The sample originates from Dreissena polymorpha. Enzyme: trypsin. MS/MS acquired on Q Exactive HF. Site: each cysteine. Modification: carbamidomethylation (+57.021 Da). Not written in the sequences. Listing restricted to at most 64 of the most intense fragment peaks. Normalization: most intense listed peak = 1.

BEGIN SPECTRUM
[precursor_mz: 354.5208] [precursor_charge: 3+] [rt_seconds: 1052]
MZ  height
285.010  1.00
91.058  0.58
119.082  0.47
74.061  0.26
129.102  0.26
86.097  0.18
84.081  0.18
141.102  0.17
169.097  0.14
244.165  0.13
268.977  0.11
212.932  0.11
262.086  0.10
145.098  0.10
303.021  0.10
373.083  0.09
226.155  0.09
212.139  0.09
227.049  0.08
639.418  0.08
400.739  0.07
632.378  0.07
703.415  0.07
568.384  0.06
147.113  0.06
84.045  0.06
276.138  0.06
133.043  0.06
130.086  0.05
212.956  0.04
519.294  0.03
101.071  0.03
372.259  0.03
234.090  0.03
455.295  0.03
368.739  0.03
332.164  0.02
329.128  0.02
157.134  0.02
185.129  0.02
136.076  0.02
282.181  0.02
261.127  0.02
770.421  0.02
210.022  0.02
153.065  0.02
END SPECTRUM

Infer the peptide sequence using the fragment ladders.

Taking the precursor at m/z 354.5208 with its charge of 3+, we get a neutral mass of 1060.541 Da.

y series, C-terminal residue first, counted from water plus a proton (19.018):
y1 147.113: +128.095 = K
y2 244.165: +97.052 = P
y3 372.259: +128.094 = K
y4 519.294: +147.035 = M(+15.99)
y5 632.378: +113.084 = L/I
y6 703.415: +71.037 = A
MH+ exceeds the last y ion by 358.13, corresponding to a stretch that the mass alone does not identify

Reading, N- to C-terminus: {358.13}ALM[Oxidation]KPK (unresolved stretches are given as masses). Mass does not tell L from I, so L stands for either.

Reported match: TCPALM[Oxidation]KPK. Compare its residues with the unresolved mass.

358.13 = TC[Carbamidomethyl]P (calculated 358.131)
Calculated mass 1060.541 Da; observed 1060.541 Da.

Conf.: 0.99
Marked peaks: 74.06 y1(2+); 129.10 y1-H2O; 86.10 L/I immonium; 84.08 K-NH3 immonium; 244.17 y2; 262.09 b2; 226.16 y2-H2O; 639.42 y6-CH4SO; 400.74 y7(2+); 632.38 y5; 703.42 y6; 568.38 y5-CH4SO; 147.11 y1; 133.04 C(cam) immonium; 130.09 y1-NH3; 519.29 y4; 372.26 y3; 234.09 a2; 455.30 y4-CH4SO; 368.74 y7-CH4SO(2+); 332.16 ALM[Oxidation] internal; 329.13 CPA internal; 282.18 PAL internal